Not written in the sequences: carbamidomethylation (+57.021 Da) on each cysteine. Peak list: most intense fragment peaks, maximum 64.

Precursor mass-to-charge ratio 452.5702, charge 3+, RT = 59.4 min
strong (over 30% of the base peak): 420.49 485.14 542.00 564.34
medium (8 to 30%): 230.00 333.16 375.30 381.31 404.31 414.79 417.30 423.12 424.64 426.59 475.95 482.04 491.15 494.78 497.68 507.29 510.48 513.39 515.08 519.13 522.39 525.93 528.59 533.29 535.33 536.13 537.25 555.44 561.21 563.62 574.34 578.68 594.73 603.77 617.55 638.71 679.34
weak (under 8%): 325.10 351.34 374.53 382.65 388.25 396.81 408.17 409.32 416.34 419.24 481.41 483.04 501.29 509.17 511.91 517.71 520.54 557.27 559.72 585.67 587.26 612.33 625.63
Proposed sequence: DNGTGFVKVGYAK (confidence 99%)
PTMs: none
Monoisotopic mass: 1354.6881 Da
Error: +0.5 ppm
Bond coverage: 6 of 12
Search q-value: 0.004
Species: Schizosaccharomyces pombe
Fragment annotation:
381.31 y3 +YAK
537.25 y5 +VG
333.16 y6^2 +K
485.14 y9^2 +GFV
535.33 y10^2 +T
230.00 b2 +DN
388.25 b4 +GT

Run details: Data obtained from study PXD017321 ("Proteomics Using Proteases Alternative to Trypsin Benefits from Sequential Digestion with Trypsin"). In terms of species, the sample is from Schizosaccharomyces pombe OY26. The sample: strain: oy26; material: whole cell lysate; extract: in-gel digest with AspN. Enzyme: Asp-N. MS/MS on LTQ Orbitrap Elite, fragmentation by CID. Low-resolution MS/MS; allow 0.5 m/z on fragment masses.